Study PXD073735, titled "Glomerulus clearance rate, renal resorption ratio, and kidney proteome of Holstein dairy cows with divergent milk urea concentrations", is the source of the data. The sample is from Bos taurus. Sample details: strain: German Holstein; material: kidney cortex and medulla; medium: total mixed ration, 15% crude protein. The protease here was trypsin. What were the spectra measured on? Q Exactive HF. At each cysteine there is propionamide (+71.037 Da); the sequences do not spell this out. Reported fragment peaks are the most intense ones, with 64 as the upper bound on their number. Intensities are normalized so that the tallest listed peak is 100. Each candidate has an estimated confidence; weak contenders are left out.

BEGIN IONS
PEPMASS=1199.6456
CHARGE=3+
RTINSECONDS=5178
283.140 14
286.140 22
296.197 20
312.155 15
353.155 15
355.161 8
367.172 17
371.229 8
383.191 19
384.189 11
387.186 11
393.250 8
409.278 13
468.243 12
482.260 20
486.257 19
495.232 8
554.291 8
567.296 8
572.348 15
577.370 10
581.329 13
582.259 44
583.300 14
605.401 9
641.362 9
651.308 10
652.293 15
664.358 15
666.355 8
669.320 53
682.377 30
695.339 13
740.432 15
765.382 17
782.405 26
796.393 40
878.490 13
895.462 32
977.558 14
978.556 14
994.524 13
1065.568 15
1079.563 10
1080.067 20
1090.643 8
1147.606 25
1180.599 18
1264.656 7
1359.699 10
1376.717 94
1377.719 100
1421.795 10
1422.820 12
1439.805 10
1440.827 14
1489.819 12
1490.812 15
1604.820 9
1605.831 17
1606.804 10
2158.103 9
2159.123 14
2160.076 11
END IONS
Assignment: VADLSPVPVVLYSVPANTGLDLPVDAVVTLSQHPN
Conf.: confident, 99%
Matched intensity: 76%
Bonds covered: 20 of 34
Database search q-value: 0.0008
Source protein: 4-hydroxy-2-oxoglutarate aldolase, mitochondrial (HOGA1, Q0P5I5)
Residues: 157-191
Species: Bos taurus
Observed mass: 3595.915 Da
Explained peaks:
  1377.719 y13+ iso1
  1376.717 y13+
  582.259 y5+
  796.393 y7+
  895.462 y8+
  682.377 b7+
  286.140 b3+
  1080.067 y21++ iso1
  482.260 int. PVDAV
  296.197 int. VPV
  383.191 int. PVDA
  486.257 b5+
  1180.599 y11+
  1605.831 y15+ iso1
  367.172 y3+
  1065.568 y10+
  664.358 b7-H2O+
  353.155 int. SQH
  312.155 int. PVD
  1490.812 y14+ iso1
  583.300 b6+
  283.140 int. PAN
  978.556 b10+ iso1
  2159.123 y21+ iso1
  977.558 b10+
  695.339 y6+
  409.278 int. PVVL
  994.524 y9+
  581.329 int. PVDAVV
  878.490 b9+
  468.243 b5-H2O+
  1489.819 y14+
  387.186 int. ADLS
  384.189 int. PANT
  1079.563 y21++
  1359.699 y13-NH3+
  1439.805 b14+
  1421.795 b14-H2O+
  605.401 int. PVPVVL
  2158.103 y21+
  1604.820 y15+
  554.291 int. PANTGL
  1090.643 b11+
  371.229 int. AVVT
  495.232 y4+
  393.250 int. PVPV